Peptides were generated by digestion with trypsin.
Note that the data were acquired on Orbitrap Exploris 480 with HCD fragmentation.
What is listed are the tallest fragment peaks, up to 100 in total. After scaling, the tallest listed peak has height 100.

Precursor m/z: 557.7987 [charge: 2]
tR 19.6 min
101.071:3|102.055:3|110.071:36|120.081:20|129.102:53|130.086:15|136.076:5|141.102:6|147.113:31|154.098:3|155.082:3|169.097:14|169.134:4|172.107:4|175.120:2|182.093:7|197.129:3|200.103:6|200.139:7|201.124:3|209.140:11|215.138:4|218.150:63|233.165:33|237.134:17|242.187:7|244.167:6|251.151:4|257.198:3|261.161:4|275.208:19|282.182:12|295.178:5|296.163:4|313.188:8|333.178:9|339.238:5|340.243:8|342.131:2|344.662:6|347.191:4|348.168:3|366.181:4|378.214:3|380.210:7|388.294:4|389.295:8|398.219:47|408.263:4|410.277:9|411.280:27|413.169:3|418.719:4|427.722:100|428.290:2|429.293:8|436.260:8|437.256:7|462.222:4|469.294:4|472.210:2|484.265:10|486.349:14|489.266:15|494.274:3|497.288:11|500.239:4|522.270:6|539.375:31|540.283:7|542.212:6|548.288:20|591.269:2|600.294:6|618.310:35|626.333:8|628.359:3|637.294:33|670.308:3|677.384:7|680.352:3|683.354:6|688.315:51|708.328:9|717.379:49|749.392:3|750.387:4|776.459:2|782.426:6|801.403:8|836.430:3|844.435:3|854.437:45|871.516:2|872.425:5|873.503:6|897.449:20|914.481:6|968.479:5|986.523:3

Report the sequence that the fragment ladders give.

Charge 2+ and m/z 557.7987 put the neutral mass of the precursor at 1113.583 Da.

y ladder (C-terminus first), start = water + proton (19.018):
y1 147.113: +128.095 = K
y2 218.150: +71.037 = A
y3 333.178: +115.028 = D
y 489.266: +156.088 = a gap, perhaps R, or G + V
y 618.310: +129.044 = E
y 717.379: +99.069 = V
y 854.437: +137.058 = H
End of the y ladder to MH+: 260.15 = a gap, perhaps F + L/I

b ladder (N-terminus first), start = proton (1.007):
b2 261.161: +260.154 = a gap, perhaps F + L/I
b3 398.219: +137.058 = H
b4 497.288: +99.069 = V
b5 626.333: +129.045 = E
b6 683.354: +57.021 = G
b7 782.426: +99.072 = V
b8 897.449: +115.023 = D
b9 968.479: +71.030 = A
The last b ion falls 128.10 short of MH+ minus water, which corresponds to K

Result: (260.154 Da)HVEGVDAK, incomplete where a mass is shown.

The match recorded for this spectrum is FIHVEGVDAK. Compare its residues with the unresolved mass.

Gap 260.154 -> FI (260.152)
Calculated mass 1113.582 Da; observed 1113.583 Da.

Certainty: 99%
Peak assignments: 102.06 [imm E], 110.07 [imm H], 120.08 [imm F], 129.10 [y1-18], 130.09 [y1-17], 147.11 [y1], 200.14 [y2-18], 201.12 [y2-17], 209.14 [internal-HV-28], 218.15 [y2], 233.17 [a2], 237.13 [internal-HV], 251.15 [internal-IH], 261.16 [b2], 333.18 [y3], 380.21 [b3-18], 398.22 [b3], 418.72 [y8-18^2], 427.72 [y8^2], 469.29 [a4], 484.27 [y9^2], 489.27 [y5], 497.29 [b4], 600.29 [y6-18], 618.31 [y6], 626.33 [b5], 683.35 [b6], 717.38 [y7], 782.43 [b7], 836.43 [y8-18], 854.44 [y8], 897.45 [b8], 968.48 [b9]